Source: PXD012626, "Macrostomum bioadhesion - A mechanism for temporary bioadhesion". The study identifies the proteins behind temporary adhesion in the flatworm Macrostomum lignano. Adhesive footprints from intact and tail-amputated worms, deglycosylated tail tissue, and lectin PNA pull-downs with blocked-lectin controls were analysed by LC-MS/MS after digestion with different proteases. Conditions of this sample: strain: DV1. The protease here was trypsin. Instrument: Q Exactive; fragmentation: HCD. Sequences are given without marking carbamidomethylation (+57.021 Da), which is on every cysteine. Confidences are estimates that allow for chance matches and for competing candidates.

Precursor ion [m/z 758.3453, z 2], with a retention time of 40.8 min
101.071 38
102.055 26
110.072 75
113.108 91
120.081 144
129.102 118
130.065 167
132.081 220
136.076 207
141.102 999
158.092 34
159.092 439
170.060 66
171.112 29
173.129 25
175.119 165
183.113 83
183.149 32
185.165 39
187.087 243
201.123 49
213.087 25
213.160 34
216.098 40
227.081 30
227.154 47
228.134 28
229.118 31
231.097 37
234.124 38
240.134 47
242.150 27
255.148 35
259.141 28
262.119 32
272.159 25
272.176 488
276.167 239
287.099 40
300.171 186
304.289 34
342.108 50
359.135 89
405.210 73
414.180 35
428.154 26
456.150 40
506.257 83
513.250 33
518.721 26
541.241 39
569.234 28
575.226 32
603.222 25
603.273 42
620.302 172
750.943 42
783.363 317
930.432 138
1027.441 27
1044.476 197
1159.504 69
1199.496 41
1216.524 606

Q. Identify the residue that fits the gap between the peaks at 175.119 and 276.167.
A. Gap 101.048: threonine (T), residue mass 101.048.

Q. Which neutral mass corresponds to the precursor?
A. 1514.676 Da, found by subtracting 1.00728 from the m/z and multiplying the difference by 2.

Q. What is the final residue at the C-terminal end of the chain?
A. R = arginine.

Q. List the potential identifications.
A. LWGDNFYNTETR
Confidence in the match: near certain, 98%

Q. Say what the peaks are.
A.
y1: 175.119
y2: 276.167
y3: 405.210
y4: 506.257
y5: 620.302
y6: 783.363
y7: 930.432
y8: 1044.476
y9: 1159.504
y10: 1216.524
b2: 300.171
y1-NH3: 158.092
y2-NH3: 259.141
y5-NH3: 603.273
y8-NH3: 1027.441
y10-NH3: 1199.496
b5-NH3: 569.234
a2: 272.176
TE-H2O internal: 213.087
NT internal: 216.098
TE internal: 231.097
NF-CO internal: 234.124
NF internal: 262.119
GDN internal: 287.099
WGD internal: 359.135
imm(E): 102.055
imm(F): 120.081
imm(Y): 136.076
imm(W): 159.092